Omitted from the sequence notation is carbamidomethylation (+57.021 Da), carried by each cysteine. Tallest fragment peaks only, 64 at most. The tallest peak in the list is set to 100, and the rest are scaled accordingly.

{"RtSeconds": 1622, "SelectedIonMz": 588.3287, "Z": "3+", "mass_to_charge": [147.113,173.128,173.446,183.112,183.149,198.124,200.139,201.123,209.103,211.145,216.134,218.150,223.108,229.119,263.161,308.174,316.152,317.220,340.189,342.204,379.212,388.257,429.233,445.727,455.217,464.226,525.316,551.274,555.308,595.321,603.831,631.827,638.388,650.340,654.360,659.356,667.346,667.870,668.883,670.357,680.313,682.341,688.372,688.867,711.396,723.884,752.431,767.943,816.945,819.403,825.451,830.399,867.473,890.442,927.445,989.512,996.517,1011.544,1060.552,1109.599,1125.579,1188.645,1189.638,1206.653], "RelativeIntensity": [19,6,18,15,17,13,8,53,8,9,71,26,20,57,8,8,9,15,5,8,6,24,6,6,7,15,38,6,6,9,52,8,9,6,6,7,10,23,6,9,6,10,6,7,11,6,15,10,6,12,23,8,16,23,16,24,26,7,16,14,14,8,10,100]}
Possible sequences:
#1 IDLSKPLEDNIHAVAK	0.99
Modifications: none; Formula: C78H131N21O25; Monoisotopic mass: 1761.9625 Da; Error: +1.0 ppm; Bond coverage: 15 of 15; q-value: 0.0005; Organism: Fusobacterium nucleatum; Residues the ladder does not order: none
Explained peaks:
1206.653,y11
216.134,int. SK
229.119,b2
201.123,a2
603.831,y11 2+
525.316,y5
996.517,y9
218.150,y2
388.257,y4
825.451,y15 2+
667.870,y12 2+
147.113,y1
183.149,int. PL-CO
867.473,y8
752.431,y7
317.220,y3
1125.579,b10
1109.599,y10
198.124,int. SK-H2O
711.396,y13 2+
767.943,y14 2+
1189.638,y11-NH3
682.341,int. PLEDNI
316.152,int. DLS
211.145,int. PL
595.321,y11-NH3 2+
308.174,int. HAV
1188.645,y11-H2O
200.139,y2-H2O
209.103,int. HA
263.161,y5 2+
342.204,b3
455.217,int. PLED
1011.544,b9
659.356,y12-NH3 2+
379.212,int. HAVA
688.372,b12 2+
723.884,b13 2+
555.308,y10 2+
429.233,b4
816.945,y15-NH3 2+
340.189,int. PLE

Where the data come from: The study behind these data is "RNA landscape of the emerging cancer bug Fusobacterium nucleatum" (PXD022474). This one is from Fusobacterium nucleatum subsp. nucleatum ATCC 23726. Experimental condition: strain: ATCC 23726. Proteolytic enzyme: trypsin. Note that the data were acquired on Orbitrap Fusion with HCD fragmentation.